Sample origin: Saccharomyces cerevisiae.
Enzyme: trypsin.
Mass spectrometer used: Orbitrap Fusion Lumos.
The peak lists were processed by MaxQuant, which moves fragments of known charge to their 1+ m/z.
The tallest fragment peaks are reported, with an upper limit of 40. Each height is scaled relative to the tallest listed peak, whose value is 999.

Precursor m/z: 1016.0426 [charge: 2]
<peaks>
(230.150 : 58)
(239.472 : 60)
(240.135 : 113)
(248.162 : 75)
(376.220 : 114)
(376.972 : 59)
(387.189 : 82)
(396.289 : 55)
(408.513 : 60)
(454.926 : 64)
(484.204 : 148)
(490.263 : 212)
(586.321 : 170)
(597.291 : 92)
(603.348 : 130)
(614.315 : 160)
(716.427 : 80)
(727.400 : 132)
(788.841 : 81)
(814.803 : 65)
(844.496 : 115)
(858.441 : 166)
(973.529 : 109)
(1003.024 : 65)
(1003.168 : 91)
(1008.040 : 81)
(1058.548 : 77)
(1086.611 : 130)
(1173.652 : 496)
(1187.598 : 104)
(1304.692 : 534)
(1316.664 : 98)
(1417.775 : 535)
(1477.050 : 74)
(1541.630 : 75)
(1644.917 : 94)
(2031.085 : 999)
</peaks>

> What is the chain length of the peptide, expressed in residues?
Its length is 18 residues.

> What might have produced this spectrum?
KEENILMSIEQLLNGATK
Match probability: 0.99
Also possible: n/a

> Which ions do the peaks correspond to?
230.150 a2; 240.135 b2-H2O; 248.162 y2; 376.220 y4; 387.189 b3; 484.204 b4-NH3; 490.263 y5; 586.321 y6-NH3; 597.291 b5-NH3; 603.348 y6; 614.315 b5; 716.427 y7; 727.400 b6; 844.496 y8; 858.441 b7; 973.529 y9; 1058.548 b9; 1086.611 y10; 1173.652 y11; 1187.598 b10; 1304.692 y12; 1417.775 y13; 1644.917 y15; 2031.085 precursor

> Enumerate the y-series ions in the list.
y2, y4, y5, y6, y7, y8, y9, y10, y11, y12, y13 and y15.